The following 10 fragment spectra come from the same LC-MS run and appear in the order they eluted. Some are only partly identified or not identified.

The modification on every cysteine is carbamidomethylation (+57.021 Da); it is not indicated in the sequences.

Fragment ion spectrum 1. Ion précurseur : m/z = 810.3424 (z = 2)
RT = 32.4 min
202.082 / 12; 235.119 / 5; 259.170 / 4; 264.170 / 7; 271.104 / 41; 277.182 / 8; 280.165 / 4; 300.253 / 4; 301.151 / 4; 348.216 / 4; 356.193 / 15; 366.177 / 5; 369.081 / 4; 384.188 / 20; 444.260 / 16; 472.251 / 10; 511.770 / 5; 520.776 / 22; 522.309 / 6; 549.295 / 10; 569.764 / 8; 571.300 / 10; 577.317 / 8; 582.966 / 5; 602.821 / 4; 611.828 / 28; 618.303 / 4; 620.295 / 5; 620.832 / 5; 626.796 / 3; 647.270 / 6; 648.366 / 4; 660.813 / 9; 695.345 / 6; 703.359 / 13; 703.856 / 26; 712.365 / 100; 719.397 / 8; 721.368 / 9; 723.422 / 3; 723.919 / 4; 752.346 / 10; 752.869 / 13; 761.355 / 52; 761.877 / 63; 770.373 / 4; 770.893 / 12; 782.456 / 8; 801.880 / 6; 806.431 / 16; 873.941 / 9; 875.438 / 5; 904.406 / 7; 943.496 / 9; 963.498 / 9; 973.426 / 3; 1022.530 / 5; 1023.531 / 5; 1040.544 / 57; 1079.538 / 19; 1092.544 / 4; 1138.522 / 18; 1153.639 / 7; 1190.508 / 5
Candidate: SNS(+79.97)LPHSAVSNAGS(+79.97)K(+4.03)
Confidence: very likely, 85%
Next best: S(+79.97)NSLPHSAVSNAGS(+79.97)K(+4.03) (long shot, 15%)
These differ only in where the modification sits.
Elemental formula: C59H96[2H]4N20O29P2
Calculated mass: 1618.6691 Da
Intensity explained: 43%
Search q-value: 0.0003
Source protein: WD repeat-containing protein 20 (WDR20, Q8TBZ3)
Protein positions: 432-446
Matched peaks (top candidate): 202.082 is b2 | 235.119 is internal-PH | 271.104 is b3-H3PO4 | 277.182 is y3-H3PO4 | 301.151 is internal-VSN | 348.216 is y4-H3PO4 | 369.081 is b3 | 384.188 is b4-H3PO4 | 472.251 is y10-H3PO4++ | 520.776 is y11-H3PO4++ | 549.295 is y6-H3PO4 | 569.764 is y11++ | 577.317 is y12-H3PO4++ | 618.303 is b6-H3PO4 | 647.270 is y6 | 648.366 is y7-H3PO4 | 660.813 is y13-H3PO4++ | 719.397 is y8-H3PO4 | 761.355 is parent-H3PO4++ | 806.431 is y9-H3PO4 | 875.438 is b9-H3PO4 | 904.406 is y9 | 943.496 is y10-H3PO4 | 1040.544 is y11-H3PO4 | 1138.522 is y11

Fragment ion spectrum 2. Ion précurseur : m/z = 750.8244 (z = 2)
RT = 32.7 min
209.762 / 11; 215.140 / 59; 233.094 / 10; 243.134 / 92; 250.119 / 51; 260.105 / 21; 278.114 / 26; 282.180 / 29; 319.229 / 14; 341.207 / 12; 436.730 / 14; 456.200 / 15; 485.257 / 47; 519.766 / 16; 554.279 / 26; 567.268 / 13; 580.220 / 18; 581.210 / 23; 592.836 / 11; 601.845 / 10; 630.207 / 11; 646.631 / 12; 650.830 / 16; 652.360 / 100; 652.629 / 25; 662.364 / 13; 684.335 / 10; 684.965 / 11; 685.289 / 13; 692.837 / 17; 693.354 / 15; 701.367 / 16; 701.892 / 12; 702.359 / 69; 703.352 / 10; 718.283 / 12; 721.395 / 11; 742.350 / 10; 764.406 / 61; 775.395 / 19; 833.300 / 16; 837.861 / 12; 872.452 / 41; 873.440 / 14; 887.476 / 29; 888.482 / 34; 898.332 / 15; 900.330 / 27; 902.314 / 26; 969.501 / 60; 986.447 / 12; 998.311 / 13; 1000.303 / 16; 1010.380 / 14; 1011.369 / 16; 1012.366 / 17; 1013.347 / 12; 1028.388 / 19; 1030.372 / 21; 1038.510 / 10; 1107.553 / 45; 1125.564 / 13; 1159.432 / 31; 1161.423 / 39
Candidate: NYSS(+79.97)PPPCHLSR(+6.02)
Confidence: toss-up, 55%
Next best: none
Matched peaks: 250.119 is a2 | 260.105 is b2-H2O | 278.114 is b2 | 436.730 is y7++ | 485.257 is y8++ | 519.766 is y9-H3PO4++ | 685.289 is y11-NH3++ | 775.395 is y6 | 872.452 is y7 | 969.501 is y8 | 1125.564 is y10-H3PO4

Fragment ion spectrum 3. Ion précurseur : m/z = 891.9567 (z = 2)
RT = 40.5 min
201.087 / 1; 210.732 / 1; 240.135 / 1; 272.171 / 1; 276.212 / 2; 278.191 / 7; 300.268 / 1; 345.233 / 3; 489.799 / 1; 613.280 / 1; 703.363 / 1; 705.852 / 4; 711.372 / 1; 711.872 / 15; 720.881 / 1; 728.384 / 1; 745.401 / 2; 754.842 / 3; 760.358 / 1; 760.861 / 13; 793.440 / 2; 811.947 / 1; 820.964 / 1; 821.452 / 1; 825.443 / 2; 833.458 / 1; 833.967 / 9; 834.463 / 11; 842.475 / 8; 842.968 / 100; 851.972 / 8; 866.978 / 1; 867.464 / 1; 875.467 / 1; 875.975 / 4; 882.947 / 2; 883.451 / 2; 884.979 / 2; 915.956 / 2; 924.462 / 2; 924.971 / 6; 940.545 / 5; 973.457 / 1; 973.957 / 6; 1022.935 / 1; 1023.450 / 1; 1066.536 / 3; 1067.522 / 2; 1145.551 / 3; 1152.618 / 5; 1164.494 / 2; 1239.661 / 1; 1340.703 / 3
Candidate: R(+6.02)LS(+79.97)TSPDVIQGHQPR(+6.02)
Confidence: very likely, 85%
Next best: none
Elemental formula: C59[13C]12H120N25O26P
Calculated mass: 1781.8977 Da
Intensity explained: 51%
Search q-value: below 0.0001
Source protein: Ubiquitin-conjugating enzyme E2 J1 (UBE2J1, Q9Y385)
Protein positions: 264-278
Matched peaks: 276.212 is b2 | 278.191 is y2 | 345.233 is b3-H3PO4 | 613.280 is b5-H2O | 711.372 is y6-NH3 | 728.384 is y6 | 745.401 is b7-H3PO4 | 842.968 is parent-H3PO4++ | 882.947 is parent-H2O++ | 883.451 is parent-NH3++ | 940.545 is y8 | 1152.618 is y10 | 1239.661 is y11 | 1340.703 is y12

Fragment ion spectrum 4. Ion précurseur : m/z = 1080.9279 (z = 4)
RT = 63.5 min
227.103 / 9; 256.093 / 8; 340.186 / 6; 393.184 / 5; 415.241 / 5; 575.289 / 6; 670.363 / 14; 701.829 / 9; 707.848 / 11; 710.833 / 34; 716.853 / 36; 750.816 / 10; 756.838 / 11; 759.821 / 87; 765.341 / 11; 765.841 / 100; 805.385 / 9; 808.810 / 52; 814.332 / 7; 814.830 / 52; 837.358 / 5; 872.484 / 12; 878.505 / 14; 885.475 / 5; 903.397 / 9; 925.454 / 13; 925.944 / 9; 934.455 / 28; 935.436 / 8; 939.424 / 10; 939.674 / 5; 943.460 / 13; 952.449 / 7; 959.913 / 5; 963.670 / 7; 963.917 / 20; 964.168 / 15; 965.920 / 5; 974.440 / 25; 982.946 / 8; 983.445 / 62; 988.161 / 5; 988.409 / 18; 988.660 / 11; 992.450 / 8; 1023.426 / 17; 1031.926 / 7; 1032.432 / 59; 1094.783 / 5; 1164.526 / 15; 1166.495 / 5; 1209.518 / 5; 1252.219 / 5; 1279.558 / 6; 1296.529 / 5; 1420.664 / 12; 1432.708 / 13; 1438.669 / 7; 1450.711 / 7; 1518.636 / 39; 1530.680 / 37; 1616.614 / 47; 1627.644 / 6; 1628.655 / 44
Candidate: DS(+79.97)APELNVS(+79.97)S(+79.97)SETEEDKEEAKPDGEKDPDFNQSNGGTK
Confidence: long shot, 10%
Next best: DS(+79.97)APELNVS(+79.97)SS(+79.97)ETEEDKEEAKPDGEKDPDFNQSNGGTK (long shot, 10%); DS(+79.97)APELNVSS(+79.97)S(+79.97)ETEEDKEEAKPDGEKDPDFNQSNGGTK (long shot, 5%); DS(+79.97)APELNVS(+79.97)SSET(+79.97)EEDKEEAKPDGEKDPDFNQSNGGTK (long shot, 5%)
These differ only in where the modification sits.
Matched peaks (top candidate): 256.093 is b3-H3PO4 | 805.385 is y8 | 903.397 is y17++ | 934.455 is y9-H2O | 935.436 is y9-NH3 | 952.449 is y9 | 1164.526 is y11 | 1279.558 is y12 | 1627.644 is b28++

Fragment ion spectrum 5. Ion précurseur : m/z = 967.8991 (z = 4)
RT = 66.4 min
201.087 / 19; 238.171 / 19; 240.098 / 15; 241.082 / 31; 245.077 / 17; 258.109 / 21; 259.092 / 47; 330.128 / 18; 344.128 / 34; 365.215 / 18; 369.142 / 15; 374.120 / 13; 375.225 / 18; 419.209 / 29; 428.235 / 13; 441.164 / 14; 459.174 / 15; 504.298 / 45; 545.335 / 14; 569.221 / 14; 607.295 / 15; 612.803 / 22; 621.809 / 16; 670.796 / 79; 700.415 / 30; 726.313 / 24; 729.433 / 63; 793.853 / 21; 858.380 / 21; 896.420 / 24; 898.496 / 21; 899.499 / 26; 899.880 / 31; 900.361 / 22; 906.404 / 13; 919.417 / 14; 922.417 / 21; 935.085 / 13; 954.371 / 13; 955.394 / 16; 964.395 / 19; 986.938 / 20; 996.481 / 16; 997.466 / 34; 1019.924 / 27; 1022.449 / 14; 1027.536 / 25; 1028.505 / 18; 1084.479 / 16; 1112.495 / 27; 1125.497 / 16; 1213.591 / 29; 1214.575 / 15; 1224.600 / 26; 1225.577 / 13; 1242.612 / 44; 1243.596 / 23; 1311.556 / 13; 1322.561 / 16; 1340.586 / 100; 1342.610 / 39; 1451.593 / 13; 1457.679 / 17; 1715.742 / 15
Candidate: IK(+4.03)EEPVS(+79.97)EEGEEDEEQEAEEEPMDTS(+79.97)PSGLHSK(+4.03)
Confidence: very likely, 85%
Next best: IK(+4.03)EEPVS(+79.97)EEGEEDEEQEAEEEPMDTSPS(+79.97)GLHSK(+4.03) (long shot, 10%)
These differ only in where the modification sits.
Elemental formula: C151H228[2H]8N38O74P2S
Calculated mass: 3867.5570 Da
Intensity explained: 72%
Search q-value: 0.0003
Source protein: DNA-directed RNA polymerase III subunit RPC5 (POLR3E, Q9NVU0)
Protein positions: 497-529
Matched peaks (top candidate): 201.087 is internal-EA | 238.171 is y2 | 240.098 is internal-EQ-H2O | 241.082 is internal-EE-H2O | 245.077 is internal-ED | 258.109 is internal-EQ | 259.092 is internal-EE | 330.128 is internal-EAE | 344.128 is internal-PMD | 365.215 is y7++ | 374.120 is internal-EED | 375.225 is y3 | 459.174 is internal-EAEE | 504.298 is b4 | 545.335 is y5 | 607.295 is b11-H3PO4++ | 621.809 is y12-H3PO4++ | 670.796 is y12++ | 700.415 is b6 | 726.313 is y13-H2O++ | 793.853 is b14-H3PO4++ | 858.380 is b15-H3PO4++ | 896.420 is y8 | 898.496 is b8-H3PO4 | 899.499 is y9-H3PO4 | 899.880 is y16++ | 922.417 is b16-H3PO4++ | 955.394 is y17-H2O++ | 964.395 is y17++ | 986.938 is b17-H3PO4++ | 997.466 is y9 | 1019.924 is y18-NH3++ | 1022.449 is b18-H3PO4++ | 1027.536 is b9-H3PO4 | 1112.495 is y10 | 1125.497 is b9 | 1213.591 is b11-H3PO4 | 1242.612 is y12-H3PO4 | 1311.556 is b11 | 1322.561 is y12-H2O | 1340.586 is y12 | 1457.679 is b13-H3PO4 | 1715.742 is b15-H3PO4

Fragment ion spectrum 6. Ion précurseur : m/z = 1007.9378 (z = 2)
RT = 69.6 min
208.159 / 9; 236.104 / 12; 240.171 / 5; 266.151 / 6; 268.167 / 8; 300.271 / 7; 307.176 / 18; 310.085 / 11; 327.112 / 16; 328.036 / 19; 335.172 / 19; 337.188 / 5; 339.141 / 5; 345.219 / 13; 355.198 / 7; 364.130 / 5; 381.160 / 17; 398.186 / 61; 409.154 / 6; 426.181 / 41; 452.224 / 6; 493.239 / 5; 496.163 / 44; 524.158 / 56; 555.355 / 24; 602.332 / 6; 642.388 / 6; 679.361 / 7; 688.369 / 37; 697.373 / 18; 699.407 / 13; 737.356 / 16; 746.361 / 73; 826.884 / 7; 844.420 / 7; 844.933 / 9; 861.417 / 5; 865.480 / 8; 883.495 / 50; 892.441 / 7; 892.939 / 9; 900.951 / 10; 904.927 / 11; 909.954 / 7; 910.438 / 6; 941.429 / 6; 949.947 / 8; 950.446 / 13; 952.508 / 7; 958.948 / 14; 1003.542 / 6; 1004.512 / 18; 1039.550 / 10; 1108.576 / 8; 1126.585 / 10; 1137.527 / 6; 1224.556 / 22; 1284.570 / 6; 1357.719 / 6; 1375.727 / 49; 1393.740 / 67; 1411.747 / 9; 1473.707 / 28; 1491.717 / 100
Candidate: CS(+79.97)PVPGLSSS(+79.97)PSGSPLHGK(+4.03)
Confidence: very likely, 95%
Next best: none
Elemental formula: C78H125[2H]4N23O33P2S
Calculated mass: 2013.8570 Da
Intensity explained: 62%
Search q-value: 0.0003
Source protein: BCAS3 microtubule associated cell migration factor (BCAS3, Q9H6U6)
Protein positions: 479-497
Matched peaks: 208.159 is y2 | 268.167 is internal-PGL | 327.112 is b3-H3PO4 | 328.036 is b2 | 345.219 is y3 | 355.198 is internal-PGLS | 364.130 is internal-S(+79.97)PV | 426.181 is b4-H3PO4 | 496.163 is a4 | 524.158 is b4 | 555.355 is y5 | 642.388 is y6 | 697.373 is y15-H3PO4++ | 699.407 is y7 | 737.356 is y15-H2O++ | 746.361 is y15++ | 844.420 is y17++ | 865.480 is y9-H2O | 883.495 is y9 | 952.508 is y10-H3PO4 | 958.948 is parent-H3PO4++ | 1039.550 is y11-H3PO4 | 1126.585 is y12-H3PO4 | 1137.527 is y11 | 1224.556 is y12 | 1393.740 is y15-H3PO4 | 1473.707 is y15-H2O | 1491.717 is y15

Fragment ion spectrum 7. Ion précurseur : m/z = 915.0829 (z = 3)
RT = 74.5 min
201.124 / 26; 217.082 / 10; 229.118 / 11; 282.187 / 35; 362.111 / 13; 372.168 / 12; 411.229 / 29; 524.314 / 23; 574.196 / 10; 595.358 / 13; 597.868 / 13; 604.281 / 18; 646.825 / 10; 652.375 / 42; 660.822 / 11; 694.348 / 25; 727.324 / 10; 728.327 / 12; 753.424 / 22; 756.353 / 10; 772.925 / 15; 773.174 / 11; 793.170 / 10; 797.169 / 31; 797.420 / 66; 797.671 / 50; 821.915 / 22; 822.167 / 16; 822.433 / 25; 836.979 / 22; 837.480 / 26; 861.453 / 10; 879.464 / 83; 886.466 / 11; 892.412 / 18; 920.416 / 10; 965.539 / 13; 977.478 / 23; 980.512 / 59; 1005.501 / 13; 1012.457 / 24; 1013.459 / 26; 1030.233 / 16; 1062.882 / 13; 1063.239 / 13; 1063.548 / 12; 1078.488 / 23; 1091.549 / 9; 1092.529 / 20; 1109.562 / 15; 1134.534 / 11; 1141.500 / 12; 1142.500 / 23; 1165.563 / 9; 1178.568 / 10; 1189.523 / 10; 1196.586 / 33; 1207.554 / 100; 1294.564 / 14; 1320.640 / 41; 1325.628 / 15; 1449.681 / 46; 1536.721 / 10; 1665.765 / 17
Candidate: SDISER(+6.02)PSVDDIESETGS(+79.97)TGALETR(+6.02)
Confidence: near certain, 98%
Next best: none
Elemental formula: C94[13C]12H176N31O51P
Calculated mass: 2742.2272 Da
Intensity explained: 54%
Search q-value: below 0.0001
Source protein: Phospholipid transfer protein C2CD2L (C2CD2L, O14523)
Protein positions: 606-630
Matched peaks: 201.124 is internal-IS | 217.082 is internal-SE | 229.118 is internal-DI | 282.187 is y2 | 411.229 is y3 | 524.314 is y4 | 595.358 is y5 | 604.281 is b11++ | 652.375 is y6 | 660.822 is b12++ | 694.348 is b6 | 753.424 is y7 | 879.464 is y9-H3PO4 | 920.416 is y8 | 980.512 is y10-H3PO4 | 1078.488 is y10 | 1092.529 is b10 | 1109.562 is y11-H3PO4 | 1165.563 is y22-H3PO4++ | 1196.586 is y12-H3PO4 | 1207.554 is b11 | 1294.564 is y12 | 1320.640 is b12 | 1325.628 is y13-H3PO4 | 1449.681 is b13 | 1536.721 is b14 | 1665.765 is b15

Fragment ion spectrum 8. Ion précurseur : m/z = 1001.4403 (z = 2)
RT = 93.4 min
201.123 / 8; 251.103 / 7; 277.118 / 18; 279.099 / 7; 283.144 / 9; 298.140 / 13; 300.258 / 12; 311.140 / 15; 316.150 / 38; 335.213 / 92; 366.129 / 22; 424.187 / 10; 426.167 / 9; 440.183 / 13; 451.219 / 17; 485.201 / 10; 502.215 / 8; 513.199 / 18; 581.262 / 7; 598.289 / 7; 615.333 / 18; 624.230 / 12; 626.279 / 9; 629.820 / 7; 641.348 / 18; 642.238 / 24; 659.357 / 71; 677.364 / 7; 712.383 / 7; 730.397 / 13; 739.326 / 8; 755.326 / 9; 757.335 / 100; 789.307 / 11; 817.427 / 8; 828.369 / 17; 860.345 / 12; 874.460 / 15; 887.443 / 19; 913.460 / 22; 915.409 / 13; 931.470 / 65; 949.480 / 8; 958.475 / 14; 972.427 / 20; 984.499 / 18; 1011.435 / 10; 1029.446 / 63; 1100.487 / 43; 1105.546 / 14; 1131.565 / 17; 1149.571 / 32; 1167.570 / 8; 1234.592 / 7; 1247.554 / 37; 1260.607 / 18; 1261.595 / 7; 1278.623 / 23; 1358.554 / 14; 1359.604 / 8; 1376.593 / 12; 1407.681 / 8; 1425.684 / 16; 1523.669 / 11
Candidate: ISDYFEFAGGSAPGTS(+79.97)PGR(+6.02)
Confidence: near certain, 98%
Next best: none
Elemental formula: C79[13C]6H123N22O32P
Calculated mass: 2000.8613 Da
Intensity explained: 71%
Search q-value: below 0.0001
Source protein: Serine/threonine-protein kinase tousled-like 2 (TLK2, Q86UE8)
Protein positions: 84-102
Matched peaks: 201.123 is b2 | 251.103 is internal-DY-CO | 277.118 is internal-FE | 279.099 is internal-DY | 283.144 is internal-YF-CO | 298.140 is b3-H2O | 311.140 is internal-YF | 316.150 is b3 | 335.213 is y3 | 366.129 is internal-SDY | 424.187 is internal-FEF | 426.167 is internal-DYF | 440.183 is internal-YFE | 502.215 is y4 | 513.199 is internal-SDYF | 598.289 is a5 | 626.279 is b5 | 659.357 is y7-H3PO4 | 730.397 is y8-H3PO4 | 739.326 is y7-H2O | 755.326 is b6 | 757.335 is y7 | 817.427 is y9-H3PO4 | 828.369 is y8 | 915.409 is y9 | 931.470 is y11-H3PO4 | 972.427 is y10 | 1011.435 is y11-H2O | 1029.446 is y11 | 1100.487 is y12 | 1149.571 is y13-H3PO4 | 1247.554 is y13 | 1278.623 is y14-H3PO4 | 1376.593 is y14 | 1425.684 is y15-H3PO4 | 1523.669 is y15

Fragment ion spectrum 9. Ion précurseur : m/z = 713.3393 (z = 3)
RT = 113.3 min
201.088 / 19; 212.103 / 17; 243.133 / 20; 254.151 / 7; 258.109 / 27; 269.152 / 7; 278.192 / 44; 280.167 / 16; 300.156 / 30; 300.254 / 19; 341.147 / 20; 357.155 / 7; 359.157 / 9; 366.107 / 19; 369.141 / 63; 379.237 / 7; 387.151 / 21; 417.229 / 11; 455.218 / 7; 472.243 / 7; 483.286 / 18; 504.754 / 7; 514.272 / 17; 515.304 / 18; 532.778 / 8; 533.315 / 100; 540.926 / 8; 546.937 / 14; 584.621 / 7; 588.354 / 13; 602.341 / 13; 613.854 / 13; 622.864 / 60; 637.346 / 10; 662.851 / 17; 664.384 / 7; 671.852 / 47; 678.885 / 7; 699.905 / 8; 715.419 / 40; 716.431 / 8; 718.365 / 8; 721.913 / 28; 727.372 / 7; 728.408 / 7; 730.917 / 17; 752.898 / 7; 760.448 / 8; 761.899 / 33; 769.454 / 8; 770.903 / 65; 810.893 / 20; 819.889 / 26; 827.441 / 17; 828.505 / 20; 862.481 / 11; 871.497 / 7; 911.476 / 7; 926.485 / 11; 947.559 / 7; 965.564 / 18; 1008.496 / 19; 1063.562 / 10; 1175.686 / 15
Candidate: EAGELPTS(+79.97)PLHLLS(+79.97)PGTPR(+6.02)
Confidence: near certain, 98%
Next best: none
Elemental formula: C81[13C]6H144N24O34P2
Calculated mass: 2136.9953 Da
Intensity explained: 60%
Source protein: Lethal(3)malignant brain tumor-like protein 2 (L3MBTL2, Q969R5)
Protein positions: 60-78
Matched peaks: 201.088 is b2 | 243.133 is internal-EL | 258.109 is b3 | 278.192 is y2 | 300.156 is internal-GEL | 359.157 is a4 | 366.107 is internal-PTS(+79.97) | 369.141 is b4-H2O | 379.237 is y3 | 387.151 is b4 | 483.286 is y9-H3PO4++ | 515.304 is y5-H2O | 533.315 is y5 | 588.354 is y11-H3PO4++ | 602.341 is y6-H3PO4 | 637.346 is y11++ | 671.852 is y12-H3PO4++ | 715.419 is y7-H3PO4 | 770.903 is y14-H3PO4++ | 810.893 is y14-H2O++ | 819.889 is y14++ | 827.441 is y15-H3PO4++ | 828.505 is y8-H3PO4 | 926.485 is y8 | 965.564 is y9-H3PO4 | 1175.686 is y11-H3PO4

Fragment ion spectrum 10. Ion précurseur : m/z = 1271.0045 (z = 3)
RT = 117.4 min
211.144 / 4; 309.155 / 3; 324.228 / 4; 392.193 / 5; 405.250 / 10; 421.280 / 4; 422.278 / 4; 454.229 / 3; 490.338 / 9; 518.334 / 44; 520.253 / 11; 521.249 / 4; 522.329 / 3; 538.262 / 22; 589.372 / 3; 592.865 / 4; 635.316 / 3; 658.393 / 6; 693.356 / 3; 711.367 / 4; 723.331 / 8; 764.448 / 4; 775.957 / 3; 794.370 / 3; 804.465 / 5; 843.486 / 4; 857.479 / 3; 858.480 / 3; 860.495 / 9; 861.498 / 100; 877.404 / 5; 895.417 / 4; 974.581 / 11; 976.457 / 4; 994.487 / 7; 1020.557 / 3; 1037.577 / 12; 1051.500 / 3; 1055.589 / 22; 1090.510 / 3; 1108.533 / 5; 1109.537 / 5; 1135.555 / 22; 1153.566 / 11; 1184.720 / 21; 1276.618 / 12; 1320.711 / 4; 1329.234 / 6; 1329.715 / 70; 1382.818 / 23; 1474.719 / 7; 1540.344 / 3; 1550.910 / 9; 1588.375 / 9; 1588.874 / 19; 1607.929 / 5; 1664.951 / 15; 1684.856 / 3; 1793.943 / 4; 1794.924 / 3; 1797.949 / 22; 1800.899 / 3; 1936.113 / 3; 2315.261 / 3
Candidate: AS(+79.97)PATQPPPLLPPSATGPDATVGGPAPTPLLPPSATASVK(+4.03)
Confidence: likely, 65%
Next best: ASPAT(+79.97)QPPPLLPPSATGPDATVGGPAPTPLLPPSATASVK(+4.03) (long shot, 25%)
These differ only in where the modification sits.
Source protein: KH domain-containing, RNA-binding, signal transduction-associated protein 1 (KHDRBS1, Q07666)
Protein positions: 57-96
Matched peaks (top candidate): 211.144 is internal-PL | 309.155 is b4-H3PO4 | 324.228 is internal-PLL | 405.250 is internal-PPPL | 421.280 is internal-PPLL | 454.229 is internal-PPSAT | 518.334 is internal-PPPLL | 522.329 is internal-PTPLL | 538.262 is b6-H3PO4 | 592.865 is y12++ | 635.316 is b7-H3PO4 | 764.448 is y8 | 775.957 is y16++ | 804.465 is y17++ | 843.486 is y9-H2O | 861.498 is y9 | 974.581 is y10 | 1055.589 is b11-H3PO4 | 1135.555 is b11-H2O | 1153.566 is b11 | 1184.720 is y12 | 1320.711 is y29-H2O++ | 1329.715 is y29++ | 1382.818 is y14 | 1550.910 is y16 | 1588.375 is y34++ | 1588.874 is y34++ iso1 | 1607.929 is y17 | 1664.951 is y18 | 1936.113 is y21

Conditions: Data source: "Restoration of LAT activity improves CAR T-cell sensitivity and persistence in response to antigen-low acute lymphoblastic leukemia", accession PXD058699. The sample was prepared from Homo sapiens. The study asks why CD22BBz CAR T-cells respond poorly to antigen-low leukemia, using SILAC phosphoproteomics. CD22BBz CAR Jurkat cells were co-incubated for 15 minutes with NALM6 cells expressing wild-type or low CD22. Heavy and light CAR-Jurkat cells were mixed per replicate, with label-flip in two of four replicates. The sample: strain: Jurkat (CD22BBz CAR clone) co-incubated with NALM6; material: cells; time: 15 min co-incubation; extract: phosphopeptides (TiO2 and Fe-NTA enrichment); fraction: high pH fraction 5. The protease used was trypsin. MS2 spectra: HCD, acquired on Q Exactive HF-X.